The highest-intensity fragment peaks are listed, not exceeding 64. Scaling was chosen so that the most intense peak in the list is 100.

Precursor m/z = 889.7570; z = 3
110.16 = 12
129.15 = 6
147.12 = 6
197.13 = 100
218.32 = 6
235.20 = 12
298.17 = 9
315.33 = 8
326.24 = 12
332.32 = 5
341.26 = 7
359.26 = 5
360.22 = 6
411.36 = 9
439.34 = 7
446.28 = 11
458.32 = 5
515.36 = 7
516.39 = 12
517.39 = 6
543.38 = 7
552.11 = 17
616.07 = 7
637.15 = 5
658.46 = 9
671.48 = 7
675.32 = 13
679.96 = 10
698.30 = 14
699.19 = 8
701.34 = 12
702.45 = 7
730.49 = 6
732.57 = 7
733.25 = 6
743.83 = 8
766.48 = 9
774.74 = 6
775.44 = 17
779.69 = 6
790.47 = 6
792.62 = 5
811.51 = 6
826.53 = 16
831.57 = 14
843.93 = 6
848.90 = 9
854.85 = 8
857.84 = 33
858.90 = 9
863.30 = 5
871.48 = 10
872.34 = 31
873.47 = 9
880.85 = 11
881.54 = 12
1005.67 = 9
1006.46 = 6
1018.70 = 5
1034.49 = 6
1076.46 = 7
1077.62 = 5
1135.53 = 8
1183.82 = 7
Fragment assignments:
147.12	y(1)
218.32	y(2)
332.32	y(3)
446.28	y(4)
675.32	y(7)
790.47	y(8)
1005.67	y(11)
1076.46	y(12)
766.48	y(16) 2+
1183.82	y(23) 2+
871.48	b(7)
732.57	b(12) 2+
129.15	y(1)-H2O
516.39	a(4)
110.16	H immonium
1077.62	y(12) M+1
Call: (cam)-LMEIAQQQHAQQQAGSADASANNAK, 40% or LMEIAQQQH(cam)AQQQAGSADASANNAK, 25%
The doubt is over which residue is modified.
Precursor neutral mass: 2666.249 Da

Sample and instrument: The origin of the sample is Salmonella phage SPN3US. Recorded for this sample: material: cells; medium: M9CA medium with glucose. Digested with trypsin. What were the spectra measured on? Orbitrap Fusion Lumos. The fragment scans are low resolution (about ±0.5 m/z).